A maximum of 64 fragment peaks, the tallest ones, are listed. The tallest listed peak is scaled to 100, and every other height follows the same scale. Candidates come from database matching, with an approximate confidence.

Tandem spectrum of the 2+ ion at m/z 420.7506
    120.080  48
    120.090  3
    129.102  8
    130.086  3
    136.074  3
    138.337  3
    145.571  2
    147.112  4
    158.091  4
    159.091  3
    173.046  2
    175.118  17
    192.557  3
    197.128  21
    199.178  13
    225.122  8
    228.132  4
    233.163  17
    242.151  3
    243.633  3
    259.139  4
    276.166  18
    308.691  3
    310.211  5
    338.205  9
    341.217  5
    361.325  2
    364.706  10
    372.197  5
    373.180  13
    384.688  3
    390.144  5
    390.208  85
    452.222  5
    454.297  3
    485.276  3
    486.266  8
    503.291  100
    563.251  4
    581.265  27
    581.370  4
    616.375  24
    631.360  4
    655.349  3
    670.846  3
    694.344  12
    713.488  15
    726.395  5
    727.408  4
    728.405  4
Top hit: (pyro)-QLIINTR [near certain]
PTMs: cyclisation to pyroglutamate on the N-terminus
Theoretical neutral mass: 839.4865 Da
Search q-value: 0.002
Organism: Caenorhabditis elegans
Measured neutral mass: 839.487 Da
Stretches of unproven order: Q1-L2
Fragment annotation: 175.118 -> y1, 276.166 -> y2, 390.208 -> y3, 503.291 -> y4, 616.375 -> y5, 308.691 -> y5^2, 225.122 -> b2, 338.205 -> b3, 158.091 -> y1-NH3, 259.139 -> y2-NH3, 372.197 -> y3-H2O, 373.180 -> y3-NH3, 485.276 -> y4-H2O, 486.266 -> y4-NH3, 243.633 -> y4-NH3^2, 197.128 -> a2, 310.211 -> a3, 228.132 -> internal IN, 341.217 -> internal IIN, 454.297 -> internal LIIN

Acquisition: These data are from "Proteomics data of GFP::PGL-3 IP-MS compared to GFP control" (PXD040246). Derived from Caenorhabditis elegans. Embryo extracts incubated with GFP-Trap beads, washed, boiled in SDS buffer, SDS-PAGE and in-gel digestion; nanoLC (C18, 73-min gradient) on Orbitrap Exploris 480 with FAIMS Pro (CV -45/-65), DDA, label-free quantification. Conditions of this sample: material: embryos; treatment: heat stress (26 °C); extract: GFP-Trap immunoprecipitation. Proteins were subjected to digestion with trypsin. The spectra come from Orbitrap Exploris 480, and fragmentation was by HCD.